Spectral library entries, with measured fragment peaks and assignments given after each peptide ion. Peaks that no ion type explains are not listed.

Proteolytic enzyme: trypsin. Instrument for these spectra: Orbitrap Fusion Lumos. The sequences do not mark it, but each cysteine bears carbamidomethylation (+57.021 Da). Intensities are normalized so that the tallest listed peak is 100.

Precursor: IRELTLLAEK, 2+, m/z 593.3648
• 129.102 78.4 y1-H2O
• 130.086 43.3 y1-NH3
• 147.113 92.7 y1
• 157.134 6.6 internal-LA-CO
• 185.129 6.6 internal-LA
• 197.129 8.0 internal-LT-H2O
• 201.087 9.7 internal-AE
• 215.139 7.4 internal-LT
• 253.166 11.3 b2-NH3
• 258.146 46.6 y2-H2O
• 276.156 36.4 y2
• 347.194 41.4 y3
• 460.278 14.2 y4
• 584.359 16.3 prec-H2O 2+
• 613.369 20.0 b5
• 698.457 15.3 a6
• 726.452 97.2 b6
• 811.542 33.1 a7
• 839.537 97.7 b7
• 882.580 39.9 a8
• 910.574 100.0 b8
• 916.535 11.4 y8
• 1011.622 39.2 a9
• 1039.616 88.8 b9
Match probability: 0.99

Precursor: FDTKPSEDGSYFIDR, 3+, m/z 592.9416
• 175.119 39.6 y1
• 185.092 5.8 internal-PS
• 212.140 5.9 internal-TK-H2O
• 230.150 13.3 internal-TK
• 235.108 18.1 a2
• 263.103 19.3 b2
• 273.120 7.7 y2-NH3
• 283.144 11.0 internal-YF-CO
• 290.146 14.8 y2
• 311.139 5.2 internal-YF
• 403.231 47.3 y3
• 429.162 11.4 internal-PSED
• 550.299 100.0 y4
• 634.285 7.0 y11-H2O 2+
• 643.290 11.4 y11 2+
• 707.333 7.5 y12 2+
• 713.362 50.7 y5
• 800.396 17.2 y6
• 805.374 5.0 b7
• 806.367 5.2 y14-H2O 2+
• 815.370 6.2 y14 2+
• 839.408 14.5 y7-H2O
• 857.415 26.0 y7
• 972.441 16.7 y8
• 977.424 7.2 b9
• 1046.443 15.1 b10-H2O
• 1064.452 10.1 b10
• 1101.480 5.4 y9
• 1188.515 9.8 y10
• 1267.557 10.3 y11-H2O
• 1285.567 48.6 y11
Match probability: 0.99